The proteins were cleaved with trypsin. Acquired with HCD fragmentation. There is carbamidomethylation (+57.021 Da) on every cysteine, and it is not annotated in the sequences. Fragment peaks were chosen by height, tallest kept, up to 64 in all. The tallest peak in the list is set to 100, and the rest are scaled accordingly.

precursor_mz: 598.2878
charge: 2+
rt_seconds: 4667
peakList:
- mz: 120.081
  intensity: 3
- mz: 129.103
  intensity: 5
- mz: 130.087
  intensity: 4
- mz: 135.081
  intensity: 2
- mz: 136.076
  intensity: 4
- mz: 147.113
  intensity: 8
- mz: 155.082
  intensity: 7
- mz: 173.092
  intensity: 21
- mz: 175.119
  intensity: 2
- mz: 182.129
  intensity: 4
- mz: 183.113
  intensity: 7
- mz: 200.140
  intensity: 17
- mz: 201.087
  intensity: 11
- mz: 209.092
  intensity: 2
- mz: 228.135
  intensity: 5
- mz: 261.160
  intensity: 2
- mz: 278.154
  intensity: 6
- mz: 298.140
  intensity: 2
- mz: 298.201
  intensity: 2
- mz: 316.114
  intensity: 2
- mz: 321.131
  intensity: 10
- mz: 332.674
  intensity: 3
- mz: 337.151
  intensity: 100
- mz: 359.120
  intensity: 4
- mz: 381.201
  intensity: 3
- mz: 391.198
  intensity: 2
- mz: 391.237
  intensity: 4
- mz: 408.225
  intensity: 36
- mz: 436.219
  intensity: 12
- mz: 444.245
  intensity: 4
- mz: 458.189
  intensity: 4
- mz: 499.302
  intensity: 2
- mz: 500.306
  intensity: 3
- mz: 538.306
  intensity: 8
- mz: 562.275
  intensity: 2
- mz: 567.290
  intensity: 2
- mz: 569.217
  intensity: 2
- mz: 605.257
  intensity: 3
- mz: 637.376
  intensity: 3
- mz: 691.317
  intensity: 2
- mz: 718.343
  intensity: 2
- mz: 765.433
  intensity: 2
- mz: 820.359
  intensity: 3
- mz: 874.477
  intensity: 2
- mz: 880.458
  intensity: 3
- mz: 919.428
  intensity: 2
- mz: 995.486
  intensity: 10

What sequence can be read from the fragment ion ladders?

The precursor's neutral mass is 1194.561 Da, given m/z 598.2878 and charge 2+.

y series (read from the C-terminus; start 19.018, water plus a proton):
y1 147.113: +128.095 = K
y2 278.154: +131.041 = M
y3 391.237: +113.083 = L/I
y4 538.306: +147.069 = F
y5 637.376: +99.070 = V
y6 765.433: +128.057 = Q
y7 880.458: +115.025 = D
y8 995.486: +115.028 = D
How far from the last y ion to MH+? 200.08 = a gap that could be A + E

b ladder (N-terminus first), start = proton (1.007):
b2 201.087: +200.080 = a gap that could be A + E
b3 316.114: +115.027 = D

Reading, N- to C-terminus: {200.080}DDQVFLMK (unresolved stretches are given as masses). I and L are not distinguished.

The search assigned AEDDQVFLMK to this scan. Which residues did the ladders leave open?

AE accounts for the 200.080 gap (calc. 200.080).
Calculated mass 1194.559 Da; observed 1194.561 Da.

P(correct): 99%
Fragment assignments:
  120.081 imm. F
  129.103 y1-18
  130.087 y1-17
  147.113 y1
  173.092 a2
  201.087 b2
  278.154 y2
  316.114 b3
  359.120 DDQ internal
  391.237 y3
  458.189 DDQV internal
  538.306 y4
  637.376 y5
  765.433 y6
  880.458 y7
  995.486 y8